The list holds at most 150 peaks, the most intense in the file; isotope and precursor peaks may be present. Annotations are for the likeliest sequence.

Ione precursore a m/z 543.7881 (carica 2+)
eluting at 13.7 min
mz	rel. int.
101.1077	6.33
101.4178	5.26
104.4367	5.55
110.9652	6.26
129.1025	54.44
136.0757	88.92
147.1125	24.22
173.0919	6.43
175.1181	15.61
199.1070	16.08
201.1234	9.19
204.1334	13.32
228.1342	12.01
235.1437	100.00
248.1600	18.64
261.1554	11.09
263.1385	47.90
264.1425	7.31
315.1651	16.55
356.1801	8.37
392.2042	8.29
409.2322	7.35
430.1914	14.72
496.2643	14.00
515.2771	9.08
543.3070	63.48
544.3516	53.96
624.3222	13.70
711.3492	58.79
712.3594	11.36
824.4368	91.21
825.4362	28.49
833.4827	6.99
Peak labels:
y1: 175.1181
y3: 409.2322
y4: 496.2643
y5: 624.3222
y6: 711.3492
y6++: 356.1801
y7: 824.4368
b2: 263.1385
y3-NH3: 392.2042
a2: 235.1437
internal-IS: 201.1234
Imm-Y: 136.0757
b2 iso1: 264.1425
y7 iso1: 825.4362
Match: YVISQSPHR (confident)
Calculated monoisotopic mass: 1085.5618 Da
Explained intensity: 58%
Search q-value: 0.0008
Stretches of unproven order: Y1-V2, P7-H8

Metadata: Digestion protease: trypsin. Spectra from Q Exactive HF, fragmentation method HCD.